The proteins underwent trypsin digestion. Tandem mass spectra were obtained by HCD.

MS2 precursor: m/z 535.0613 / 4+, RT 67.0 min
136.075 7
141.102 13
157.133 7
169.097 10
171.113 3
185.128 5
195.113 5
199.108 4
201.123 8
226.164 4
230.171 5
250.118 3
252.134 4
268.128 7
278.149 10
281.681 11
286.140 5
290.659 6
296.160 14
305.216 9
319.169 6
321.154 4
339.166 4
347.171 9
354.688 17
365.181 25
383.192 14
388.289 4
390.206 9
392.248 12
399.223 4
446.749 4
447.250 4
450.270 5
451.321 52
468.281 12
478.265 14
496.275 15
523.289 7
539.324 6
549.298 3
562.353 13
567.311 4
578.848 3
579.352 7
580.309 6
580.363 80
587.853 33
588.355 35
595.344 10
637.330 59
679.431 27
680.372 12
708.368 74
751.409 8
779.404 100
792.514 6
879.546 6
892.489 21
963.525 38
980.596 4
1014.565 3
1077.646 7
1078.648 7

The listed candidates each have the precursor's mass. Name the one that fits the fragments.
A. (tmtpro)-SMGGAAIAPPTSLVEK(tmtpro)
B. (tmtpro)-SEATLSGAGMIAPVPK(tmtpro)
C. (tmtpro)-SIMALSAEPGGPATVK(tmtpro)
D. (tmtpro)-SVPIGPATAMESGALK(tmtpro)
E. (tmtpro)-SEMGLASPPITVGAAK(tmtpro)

Choice A ((tmtpro)-SMGGAAIAPPTSLVEK(tmtpro)). Matched ions (b and y): 18 for A, 3 for B, 3 for C, 3 for D and 3 for E.

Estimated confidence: high
Peak assignments:
| m/z | ion |
|---|---|
| 141.102 | internal AP-CO |
| 157.133 | internal AI-CO |
| 169.097 | internal AP |
| 171.113 | internal PT-CO |
| 185.128 | internal AI |
| 195.113 | internal PP |
| 199.108 | internal PT |
| 201.123 | internal SL |
| 226.164 | y1 2+ |
| 268.128 | internal PTS-H2O |
| 278.149 | internal PPT-H2O |
| 281.681 | y2-H2O 2+ |
| 286.140 | internal PTS |
| 296.160 | internal PPT |
| 305.216 | intact tag |
| 383.192 | internal PPTS |
| 392.248 | b1 |
| 399.223 | internal PTSL |
| 451.321 | y1 |
| 496.275 | internal PPTSL |
| 523.289 | b2 |
| 539.324 | y7 2+ |
| 562.353 | y2-H2O |
| 578.848 | y8-H2O 2+ |
| 580.309 | b3 |
| 580.363 | y2 |
| 587.853 | y8 2+ |
| 588.355 | y8 2+ 13C |
| 595.344 | internal PPTSLV |
| 637.330 | b4 |
| 679.431 | y3 |
| 680.372 | a5 |
| 708.368 | b5 |
| 751.409 | a6 |
| 779.404 | b6 |
| 792.514 | y4 |
| 879.546 | y5 |
| 892.489 | b7 |
| 963.525 | b8 |
| 980.596 | y6 |
| 1077.646 | y7 |
| 1078.648 | y7 13C |